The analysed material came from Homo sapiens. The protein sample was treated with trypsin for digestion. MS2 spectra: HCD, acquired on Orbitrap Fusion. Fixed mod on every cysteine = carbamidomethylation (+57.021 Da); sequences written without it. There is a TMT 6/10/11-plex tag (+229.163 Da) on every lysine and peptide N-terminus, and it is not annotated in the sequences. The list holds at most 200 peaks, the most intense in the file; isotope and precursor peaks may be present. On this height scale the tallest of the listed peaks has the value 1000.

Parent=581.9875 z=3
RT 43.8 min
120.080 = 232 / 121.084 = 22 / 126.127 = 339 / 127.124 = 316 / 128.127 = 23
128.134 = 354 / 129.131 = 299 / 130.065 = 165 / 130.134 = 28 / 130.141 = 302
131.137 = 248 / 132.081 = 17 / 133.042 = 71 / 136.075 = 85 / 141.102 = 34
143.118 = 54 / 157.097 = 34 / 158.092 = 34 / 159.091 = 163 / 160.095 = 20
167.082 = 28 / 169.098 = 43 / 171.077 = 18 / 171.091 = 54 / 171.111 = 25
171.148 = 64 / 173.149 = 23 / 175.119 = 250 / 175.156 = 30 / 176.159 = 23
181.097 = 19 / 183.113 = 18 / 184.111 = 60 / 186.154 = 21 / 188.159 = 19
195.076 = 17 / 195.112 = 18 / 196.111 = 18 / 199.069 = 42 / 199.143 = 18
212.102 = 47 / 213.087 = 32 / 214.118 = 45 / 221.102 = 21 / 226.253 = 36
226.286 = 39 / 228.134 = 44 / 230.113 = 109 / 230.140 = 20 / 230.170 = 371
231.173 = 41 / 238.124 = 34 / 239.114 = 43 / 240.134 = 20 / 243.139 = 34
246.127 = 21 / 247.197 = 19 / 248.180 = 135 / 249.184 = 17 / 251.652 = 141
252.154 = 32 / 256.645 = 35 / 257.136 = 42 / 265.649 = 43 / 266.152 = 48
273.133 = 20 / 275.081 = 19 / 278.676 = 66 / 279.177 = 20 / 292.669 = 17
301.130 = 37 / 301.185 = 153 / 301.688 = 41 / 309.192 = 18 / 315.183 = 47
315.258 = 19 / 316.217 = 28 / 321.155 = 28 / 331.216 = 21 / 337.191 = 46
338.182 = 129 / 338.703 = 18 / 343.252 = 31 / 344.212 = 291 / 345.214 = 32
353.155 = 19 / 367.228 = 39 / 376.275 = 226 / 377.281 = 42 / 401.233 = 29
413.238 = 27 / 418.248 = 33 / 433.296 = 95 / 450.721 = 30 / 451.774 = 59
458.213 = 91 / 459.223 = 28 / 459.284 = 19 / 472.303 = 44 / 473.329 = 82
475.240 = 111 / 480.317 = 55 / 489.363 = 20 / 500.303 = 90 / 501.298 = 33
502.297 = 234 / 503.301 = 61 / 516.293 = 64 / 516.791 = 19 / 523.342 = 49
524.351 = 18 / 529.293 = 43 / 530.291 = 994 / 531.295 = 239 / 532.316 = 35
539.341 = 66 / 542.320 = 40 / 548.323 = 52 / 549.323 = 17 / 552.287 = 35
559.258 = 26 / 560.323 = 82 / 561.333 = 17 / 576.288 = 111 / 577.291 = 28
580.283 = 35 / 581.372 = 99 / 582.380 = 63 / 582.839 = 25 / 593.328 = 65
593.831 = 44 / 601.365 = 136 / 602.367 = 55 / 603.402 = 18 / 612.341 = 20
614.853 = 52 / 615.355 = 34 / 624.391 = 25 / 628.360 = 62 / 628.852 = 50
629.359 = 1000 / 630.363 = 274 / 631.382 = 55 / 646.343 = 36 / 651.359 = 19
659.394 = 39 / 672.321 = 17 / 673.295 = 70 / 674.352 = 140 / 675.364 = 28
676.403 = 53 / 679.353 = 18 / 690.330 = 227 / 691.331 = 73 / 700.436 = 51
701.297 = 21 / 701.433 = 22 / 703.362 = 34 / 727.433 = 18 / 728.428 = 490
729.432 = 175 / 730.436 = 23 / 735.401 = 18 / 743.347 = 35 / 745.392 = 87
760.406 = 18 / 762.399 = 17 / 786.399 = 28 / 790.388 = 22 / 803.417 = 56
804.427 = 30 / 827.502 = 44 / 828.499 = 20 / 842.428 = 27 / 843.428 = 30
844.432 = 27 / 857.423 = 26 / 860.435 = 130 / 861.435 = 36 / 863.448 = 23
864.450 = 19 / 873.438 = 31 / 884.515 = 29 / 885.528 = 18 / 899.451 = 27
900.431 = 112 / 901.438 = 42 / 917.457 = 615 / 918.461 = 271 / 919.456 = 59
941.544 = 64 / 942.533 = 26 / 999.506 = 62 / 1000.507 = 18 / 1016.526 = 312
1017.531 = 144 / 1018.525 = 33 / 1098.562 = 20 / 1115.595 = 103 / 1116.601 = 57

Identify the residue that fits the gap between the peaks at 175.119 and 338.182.
The interval measures 163.063 and matches tyrosine (Y), residue mass 163.063.

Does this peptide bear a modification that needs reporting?
No.

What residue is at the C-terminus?
Arginine (R).

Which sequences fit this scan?
NWVVVGGLNTHYR, probability 0.99

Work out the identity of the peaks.
mz,ion
629.359,b(3)
530.291,b(2)
917.457,y(8)
728.428,b(4)
230.170,cleaved tag
128.134,tag reporter
126.127,tag reporter
127.124,tag reporter
1016.526,y(9)
130.141,tag reporter
129.131,tag reporter
344.212,b(1)
630.363,b(3) 13C
918.461,y(8) 13C
175.119,y(1)
131.137,tag reporter
531.295,b(2) 13C
502.297,a(2)
690.330,y(5)
729.432,b(4) 13C
159.091,imm W
1017.531,y(9) 13C
601.365,a(3)
860.435,y(7)
338.182,y(2)
900.431,y(8)-NH3
576.288,y(4)
475.240,y(3)
1115.595,y(10)
458.213,y(3)-NH3
136.075,imm Y
691.331,y(5) 13C
171.148,internal VV-CO
941.544,b(7)
999.506,y(9)-NH3
503.301,a(2) 13C
919.456,y(8) 13C2
1116.601,y(10) 13C
803.417,y(6)
602.367,a(3) 13C
143.118,internal GL-CO
700.436,a(4)
214.118,internal VGG
228.134,internal LN
827.502,b(5)
239.114,internal TH
901.438,y(8)-NH3 13C
231.173,cleaved tag 13C
301.130,internal HY
861.435,y(7) 13C
158.092,y(1)-NH3
238.124,y(3)++
157.097,internal VG
345.214,b(1) 13C
450.721,y(8)-NH3++
804.427,y(6) 13C
884.515,b(6)
321.155,y(2)-NH3
577.291,y(4) 13C
316.217,a(1)
130.134,tag reporter
842.428,y(7)-H2O
899.451,y(8)-H2O
559.258,y(4)-NH3
171.111,internal GL
730.436,b(4) 13C2
128.127,tag reporter
701.433,a(4) 13C
221.102,internal TH-H2O
160.095,imm W 13C
273.133,internal HY-CO
828.499,b(5) 13C
1098.562,y(10)-NH3
353.155,internal NTH
1000.507,y(9)-NH3 13C
199.143,internal VV
672.321,y(5)-H2O

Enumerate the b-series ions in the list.
b1, b2, b3, b4, b5, b6 and b7.

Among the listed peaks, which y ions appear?
y1, y2, y3, y4, y5, y6, y7, y8, y9 and y10.

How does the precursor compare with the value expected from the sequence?
The theoretical m/z is 581.9879, which gives an error of -0.7 ppm.

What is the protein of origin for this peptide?
Large ribosomal subunit protein uL24m (MRPL24, Q96A35), residues 84 to 96.